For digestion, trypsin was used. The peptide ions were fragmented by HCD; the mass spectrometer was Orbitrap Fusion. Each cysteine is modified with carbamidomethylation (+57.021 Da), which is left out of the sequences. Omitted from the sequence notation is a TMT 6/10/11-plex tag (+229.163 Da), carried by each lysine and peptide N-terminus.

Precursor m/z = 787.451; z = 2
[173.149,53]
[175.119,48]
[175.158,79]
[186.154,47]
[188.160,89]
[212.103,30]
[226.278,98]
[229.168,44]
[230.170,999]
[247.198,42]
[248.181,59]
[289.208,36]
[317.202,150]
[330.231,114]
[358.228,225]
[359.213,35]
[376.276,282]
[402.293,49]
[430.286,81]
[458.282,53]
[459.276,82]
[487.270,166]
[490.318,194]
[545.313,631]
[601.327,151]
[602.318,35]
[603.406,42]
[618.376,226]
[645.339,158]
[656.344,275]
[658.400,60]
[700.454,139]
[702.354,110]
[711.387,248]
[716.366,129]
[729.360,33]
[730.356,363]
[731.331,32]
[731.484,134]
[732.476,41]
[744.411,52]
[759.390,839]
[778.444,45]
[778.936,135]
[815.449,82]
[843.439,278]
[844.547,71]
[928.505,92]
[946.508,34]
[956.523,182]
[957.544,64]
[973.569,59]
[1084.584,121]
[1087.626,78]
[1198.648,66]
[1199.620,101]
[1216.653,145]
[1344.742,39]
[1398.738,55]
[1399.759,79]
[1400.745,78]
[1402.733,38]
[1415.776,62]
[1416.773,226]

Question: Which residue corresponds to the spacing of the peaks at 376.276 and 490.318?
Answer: The gap is 114.042, which matches asparagine (N), residue mass 114.043.

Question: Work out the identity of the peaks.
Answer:
| m/z | ion |
|---|---|
| 230.17 | whole tag |
| 730.36 | b4+ |
| 376.28 | y1+ |
| 843.44 | b5+ |
| 618.38 | y3+ |
| 358.23 | b1+ |
| 490.32 | y2+ |
| 956.52 | b6+ |
| 487.27 | b2+ |
| 778.94 | p-NH3++ |
| 1084.58 | b7+ |
| 330.23 | a1+ |
| 459.28 | a2+ |
| 815.45 | a5+ |
| 1087.63 | y7+ |
| 844.55 | y5+ |
| 778.44 | p-H2O++ |

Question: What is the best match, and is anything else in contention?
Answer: QENELLQNK (0.99)

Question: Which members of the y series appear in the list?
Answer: y1, y2, y3, y5 and y7.

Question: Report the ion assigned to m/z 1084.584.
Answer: Peak at m/z 1084.584, assigned b7+: the first 7 residues (QENELLQ), charge 1+.

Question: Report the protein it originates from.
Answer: Macoilin (MACO1, Q8N5G2), residues 430 to 438.

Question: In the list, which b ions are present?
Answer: b1, b2, b4, b5, b6 and b7.